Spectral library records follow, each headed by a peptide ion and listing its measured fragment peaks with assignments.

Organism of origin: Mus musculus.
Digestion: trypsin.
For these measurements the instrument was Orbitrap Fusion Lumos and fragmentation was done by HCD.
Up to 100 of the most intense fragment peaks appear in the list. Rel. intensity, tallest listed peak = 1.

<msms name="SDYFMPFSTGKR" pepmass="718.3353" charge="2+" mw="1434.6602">
<mz>120.080 120.089 129.065 129.102 133.042 136.064 136.076 147.076 147.114 148.089 152.056 167.394 175.119 178.266 200.138 203.066 203.117 228.133 233.126 244.075 261.124 262.086 272.069 283.143 300.117 300.395 310.177 311.139 338.133 366.129 396.722 397.719 404.144 426.193 460.220 461.215 462.241 467.195 485.204 497.699 498.722 513.196 535.774 548.317 551.216 555.272 562.265 568.245 584.305 597.300 605.808 616.237 617.314 617.800 644.237 687.292 695.384 706.060 725.325 775.406 792.437 822.389 834.358 849.368 905.479 918.420 919.433 923.478 934.883 947.426 994.372 996.423 1027.549 1048.489 1067.217 1070.545 1079.479 1107.481 1152.533 1167.599 1193.623 1202.647 1208.519 1210.614 1223.550 1233.584 1236.515 1280.576</mz>
<ab>0.05 0.01 0.05 0.02 0.03 0.03 0.30 0.02 0.01 0.01 0.05 0.01 0.07 0.08 0.02 0.05 0.02 0.02 0.02 0.02 0.03 0.02 0.02 0.05 0.02 0.02 0.02 0.06 0.02 0.40 0.08 0.02 0.04 0.02 0.10 0.03 0.03 0.02 0.07 0.04 0.02 0.11 0.02 0.06 0.03 0.02 0.05 0.03 0.03 0.02 0.04 0.02 0.03 0.02 0.02 0.02 0.05 0.02 0.03 0.03 1.00 0.08 0.03 0.04 0.02 0.02 0.18 0.24 0.04 0.02 0.03 0.07 0.02 0.03 0.02 0.16 0.02 0.02 0.04 0.05 0.02 0.02 0.03 0.04 0.02 0.02 0.07 0.04</ab>
<ion>"imm. F" "" "" "" "" "" "imm. Y" "" "" "" "" "" "y1+" "" "" "b2+" "" "" "" "" "" "" "" "int(YF-CO)" "" "" "" "int(YF)" "a3+" "b3+" "y7++" "" "" "" "" "" "y8++" "" "a4+" "" "" "b4+" "y9++" "y5+" "" "" "" "" "" "" "" "" "y10++" "" "b5+" "" "y6+" "" "" "y7-NH3+" "y7+" "" "" "" "" "" "" "y8+" "" "" "" "" "" "" "" "y9+" "" "" "" "" "" "" "" "" "" "" "" ""</ion>
</msms>
Chance of being right: 0.99